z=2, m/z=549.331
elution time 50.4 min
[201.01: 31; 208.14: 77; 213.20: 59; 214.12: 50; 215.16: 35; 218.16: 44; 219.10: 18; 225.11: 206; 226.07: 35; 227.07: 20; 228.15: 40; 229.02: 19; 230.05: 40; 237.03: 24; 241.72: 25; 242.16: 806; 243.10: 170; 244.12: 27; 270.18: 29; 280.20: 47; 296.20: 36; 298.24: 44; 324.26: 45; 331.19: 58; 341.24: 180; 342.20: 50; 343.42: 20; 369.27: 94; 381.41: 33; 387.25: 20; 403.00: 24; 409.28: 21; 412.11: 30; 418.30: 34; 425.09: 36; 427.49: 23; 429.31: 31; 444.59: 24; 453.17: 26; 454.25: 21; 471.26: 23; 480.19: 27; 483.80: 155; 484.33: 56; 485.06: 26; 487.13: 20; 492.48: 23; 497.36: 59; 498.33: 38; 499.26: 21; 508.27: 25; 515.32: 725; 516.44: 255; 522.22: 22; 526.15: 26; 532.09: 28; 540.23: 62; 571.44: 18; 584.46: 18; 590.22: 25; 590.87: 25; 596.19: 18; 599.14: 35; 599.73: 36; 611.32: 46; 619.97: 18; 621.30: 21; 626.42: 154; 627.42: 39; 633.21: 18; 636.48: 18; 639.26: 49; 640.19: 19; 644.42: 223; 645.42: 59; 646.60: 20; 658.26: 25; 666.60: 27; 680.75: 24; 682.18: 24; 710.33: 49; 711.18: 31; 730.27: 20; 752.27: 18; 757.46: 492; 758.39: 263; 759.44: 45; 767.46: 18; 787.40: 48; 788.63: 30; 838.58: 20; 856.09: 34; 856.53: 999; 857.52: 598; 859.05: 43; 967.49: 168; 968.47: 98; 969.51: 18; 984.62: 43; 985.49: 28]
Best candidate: LQVLEPSLAK (0.99)
Mods: none; Calculated monoisotopic mass: 1096.6492 Da; Intensity explained: 69%; Species: Arabidopsis thaliana
Fragment ions: 218.16: y2+ | 225.11: b2-NH3+ | 242.16: b2+ | 324.26: b3-NH3+ | 331.19: y3+ | 341.24: b3+ | 418.30: y4+ | 483.80: y9-H2O++ | 497.36: y5-H2O+ | 515.32: y5+ | 516.44: y5+ M+1 | 626.42: y6-H2O+ | 644.42: y6+ | 645.42: y6+ M+1 | 757.46: y7+ | 758.39: y7+ M+1 | 767.46: b7+ | 856.53: y8+ | 857.52: y8+ M+1 | 967.49: y9-NH3+ | 968.47: y9-NH3+ M+1 | 984.62: y9+ | 985.49: y9+ M+1

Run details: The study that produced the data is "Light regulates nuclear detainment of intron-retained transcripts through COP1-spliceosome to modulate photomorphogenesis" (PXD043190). The sample analysed here came from Arabidopsis thaliana. Recorded for this sample: genotype: DCS6 overexpression (YFP tag); treatment: immunoprecipitation bait DCS6 (YFP tag). Digestion protease: trypsin. Data were collected with HCD fragmentation on Orbitrap Fusion. Fragments were measured at unit resolution, so match them within 0.5 m/z.